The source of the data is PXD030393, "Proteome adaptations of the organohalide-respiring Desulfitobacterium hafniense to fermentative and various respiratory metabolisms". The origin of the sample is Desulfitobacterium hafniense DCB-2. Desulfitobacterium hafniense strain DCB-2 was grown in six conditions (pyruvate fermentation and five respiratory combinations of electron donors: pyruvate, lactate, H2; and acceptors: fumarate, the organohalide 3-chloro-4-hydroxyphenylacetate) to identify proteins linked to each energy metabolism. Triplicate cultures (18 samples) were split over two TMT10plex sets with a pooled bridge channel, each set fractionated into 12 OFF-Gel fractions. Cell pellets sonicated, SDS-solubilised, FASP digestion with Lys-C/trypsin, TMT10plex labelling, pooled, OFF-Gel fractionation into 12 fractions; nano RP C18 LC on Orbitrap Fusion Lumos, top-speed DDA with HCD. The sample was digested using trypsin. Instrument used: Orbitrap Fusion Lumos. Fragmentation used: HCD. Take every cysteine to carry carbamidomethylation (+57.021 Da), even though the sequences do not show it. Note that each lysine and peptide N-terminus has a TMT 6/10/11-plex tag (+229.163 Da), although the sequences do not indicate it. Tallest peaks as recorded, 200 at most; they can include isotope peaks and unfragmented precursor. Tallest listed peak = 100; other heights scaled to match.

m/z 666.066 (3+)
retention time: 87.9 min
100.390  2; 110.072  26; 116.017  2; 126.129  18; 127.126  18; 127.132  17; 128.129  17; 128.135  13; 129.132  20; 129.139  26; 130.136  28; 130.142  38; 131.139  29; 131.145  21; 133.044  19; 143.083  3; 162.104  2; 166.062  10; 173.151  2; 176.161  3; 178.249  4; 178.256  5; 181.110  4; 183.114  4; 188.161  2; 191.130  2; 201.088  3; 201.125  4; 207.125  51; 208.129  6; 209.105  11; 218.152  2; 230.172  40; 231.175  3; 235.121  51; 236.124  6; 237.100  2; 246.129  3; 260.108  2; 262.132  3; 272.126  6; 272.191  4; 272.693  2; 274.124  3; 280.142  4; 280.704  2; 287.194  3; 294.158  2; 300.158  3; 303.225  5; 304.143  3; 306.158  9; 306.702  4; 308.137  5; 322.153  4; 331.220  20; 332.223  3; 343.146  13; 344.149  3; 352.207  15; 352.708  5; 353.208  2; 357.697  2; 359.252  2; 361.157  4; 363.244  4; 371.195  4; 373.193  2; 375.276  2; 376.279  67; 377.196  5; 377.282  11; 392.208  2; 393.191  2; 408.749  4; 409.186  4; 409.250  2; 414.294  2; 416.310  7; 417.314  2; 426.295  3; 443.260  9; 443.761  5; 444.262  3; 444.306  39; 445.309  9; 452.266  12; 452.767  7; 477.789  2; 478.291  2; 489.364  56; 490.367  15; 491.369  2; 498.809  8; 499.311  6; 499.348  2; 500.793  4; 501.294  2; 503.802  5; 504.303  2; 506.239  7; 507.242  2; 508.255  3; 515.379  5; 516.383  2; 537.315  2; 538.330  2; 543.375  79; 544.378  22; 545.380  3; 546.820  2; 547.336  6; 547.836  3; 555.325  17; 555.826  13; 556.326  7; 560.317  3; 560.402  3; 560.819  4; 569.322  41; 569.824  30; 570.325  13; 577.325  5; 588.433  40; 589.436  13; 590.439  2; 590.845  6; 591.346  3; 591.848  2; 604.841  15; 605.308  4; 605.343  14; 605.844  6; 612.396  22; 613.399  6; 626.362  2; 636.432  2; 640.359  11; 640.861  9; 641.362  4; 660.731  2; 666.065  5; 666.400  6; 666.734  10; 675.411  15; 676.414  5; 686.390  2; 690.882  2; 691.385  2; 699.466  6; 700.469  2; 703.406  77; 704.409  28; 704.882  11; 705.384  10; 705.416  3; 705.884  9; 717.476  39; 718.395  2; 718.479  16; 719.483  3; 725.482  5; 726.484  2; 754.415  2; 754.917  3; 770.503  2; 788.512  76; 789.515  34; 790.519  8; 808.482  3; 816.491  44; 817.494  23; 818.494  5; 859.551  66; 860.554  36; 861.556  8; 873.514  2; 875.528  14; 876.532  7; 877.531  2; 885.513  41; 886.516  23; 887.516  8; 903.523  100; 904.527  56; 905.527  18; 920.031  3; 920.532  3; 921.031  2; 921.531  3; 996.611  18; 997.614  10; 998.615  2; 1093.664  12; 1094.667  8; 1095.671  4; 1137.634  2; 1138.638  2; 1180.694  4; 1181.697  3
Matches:
  TIVCLSPHAAEVIK 99%
Modified residues: only the fixed ones
Molecular formula: C84[13C]8H156N20[15N]2O24S
Calculated monoisotopic mass: 1995.1593 Da
Explained intensity: 88%
Backbone bonds with an ion: 13 of 13
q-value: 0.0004
Protein match: Cysteine-rich domain-containing protein (Dhaf_2911, B8FYL1)
Residues: 180-193
Precursor neutral mass: 1995.176 Da
Order taken from the database: none
Fragment matches:
  110.072 imm H
  126.129 reporter ion
  127.126 reporter ion
  127.132 reporter ion
  128.129 reporter ion
  128.135 reporter ion
  129.132 reporter ion
  129.139 reporter ion
  130.136 reporter ion
  130.142 reporter ion
  131.139 reporter ion
  131.145 reporter ion
  133.044 imm C(cam)
  143.083 AA internal
  181.110 HA-CO internal
  183.114 LS-H2O internal
  201.088 AE internal
  201.125 LS internal
  207.125 PH-CO internal
  208.129 PH-CO internal iso1
  209.105 HA internal
  230.172 cleaved tag
  231.175 cleaved tag iso1
  235.121 PH internal
  236.124 PH internal iso1
  246.129 CL-CO internal
  260.108 VC internal
  272.126 AAE internal
  274.124 CL internal
  280.142 HAA internal
  300.158 AEV internal
  303.225 a1
  304.143 SPH-H2O internal
  306.158 PHA internal
  322.153 SPH internal
  331.220 b1
  332.223 b1 iso1
  343.146 CLS-H2O internal
  344.149 CLS-H2O internal iso1
  359.252 y1-NH3
  361.157 CLS internal
  371.195 AAEV internal
  373.193 IVC internal
  376.279 y1
  377.196 PHAA internal
  377.282 y1 iso1
  393.191 SPHA internal
  409.186 HAAE internal
  416.310 a2
  417.314 a2 iso1
  426.295 b2-H2O
  444.306 b2
  445.309 b2 iso1
  489.364 y2
  490.367 y2 iso1
  491.369 y2 iso2
  498.809 y7++
  499.311 y7++ iso1
  506.239 PHAAE internal
  507.242 PHAAE internal iso1
  515.379 a3
  516.383 a3 iso1
  538.330 y8-H2O++
  543.375 b3
  544.378 b3 iso1
  545.380 b3 iso2
  547.336 y8++
  547.836 y8++ iso1
  560.317 b8-H2O++
  560.819 b8-H2O++ iso1
  569.322 b8++
  569.824 b8++ iso1
  570.325 b8++ iso2
  588.433 y3
  589.436 y3 iso1
  590.439 y3 iso2
  604.841 b9++
  605.308 PHAAEV internal
  605.343 b9++ iso1
  605.844 b9++ iso2
  640.359 b10++
  640.861 b10++ iso1
  641.362 b10++ iso2
  666.065 precursor+++
  666.400 precursor+++ iso1
  666.734 precursor+++ iso2
  675.411 a4
  676.414 a4 iso1
  699.466 y4-H2O
  700.469 y4-H2O iso1
  703.406 b4
  704.409 b4 iso1
  704.882 b11++
  705.384 b11++ iso1
  705.416 b4 iso2
  705.884 b11++ iso2
  717.476 y4
  718.479 y4 iso1
  719.483 y4 iso2
  754.415 b12++
  754.917 b12++ iso1
  770.503 y5-H2O
  788.512 y5
  789.515 y5 iso1
  790.519 y5 iso2
  816.491 b5
  817.494 b5 iso1
  818.494 b5 iso2
  859.551 y6
  860.554 y6 iso1
  861.556 y6 iso2
  875.528 a6
  876.532 a6 iso1
  877.531 a6 iso2
  885.513 b6-H2O
  886.516 b6-H2O iso1
  887.516 b6-H2O iso2
  903.523 b6
  904.527 b6 iso1
  905.527 b6 iso2
  996.611 y7
  997.614 y7 iso1
  998.615 y7 iso2
  1093.664 y8
  1094.667 y8 iso1
  1095.671 y8 iso2
  1137.634 b8
  1138.638 b8 iso1
  1180.694 y9
  1181.697 y9 iso1